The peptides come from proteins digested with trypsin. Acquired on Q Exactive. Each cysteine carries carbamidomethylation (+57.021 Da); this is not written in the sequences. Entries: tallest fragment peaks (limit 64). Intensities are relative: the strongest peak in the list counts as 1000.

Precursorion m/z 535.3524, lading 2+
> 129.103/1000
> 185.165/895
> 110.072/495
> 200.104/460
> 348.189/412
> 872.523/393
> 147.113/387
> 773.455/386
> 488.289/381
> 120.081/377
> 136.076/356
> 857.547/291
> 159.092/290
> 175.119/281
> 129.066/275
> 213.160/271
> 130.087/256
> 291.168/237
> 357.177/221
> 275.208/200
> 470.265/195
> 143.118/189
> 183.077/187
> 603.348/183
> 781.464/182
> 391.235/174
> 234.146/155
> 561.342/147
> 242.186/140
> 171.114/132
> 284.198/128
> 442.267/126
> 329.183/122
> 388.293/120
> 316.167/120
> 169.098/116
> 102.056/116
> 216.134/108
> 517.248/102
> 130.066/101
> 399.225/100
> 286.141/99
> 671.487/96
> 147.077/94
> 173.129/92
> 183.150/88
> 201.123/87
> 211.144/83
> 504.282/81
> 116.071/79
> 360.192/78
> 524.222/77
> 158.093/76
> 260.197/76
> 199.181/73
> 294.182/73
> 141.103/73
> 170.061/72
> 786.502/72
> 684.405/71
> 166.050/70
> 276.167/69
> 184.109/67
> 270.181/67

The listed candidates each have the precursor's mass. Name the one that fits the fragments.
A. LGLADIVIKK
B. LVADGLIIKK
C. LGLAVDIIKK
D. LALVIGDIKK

(B)
The b and y ion matches total 7 for A, 9 for B, 6 for C and 3 for D.

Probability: 99%
Annotation: {"y1": 147.113, "y2": 275.208, "y3": 388.293, "y6": 671.487, "y7": 786.502, "y8": 857.547, "b2": 213.160, "b3": 284.198, "b4": 399.225, "y1-H2O": 129.103, "y1-NH3": 130.087, "a2": 185.165, "internal-VAD": 286.141, "internal-ADGL": 357.177}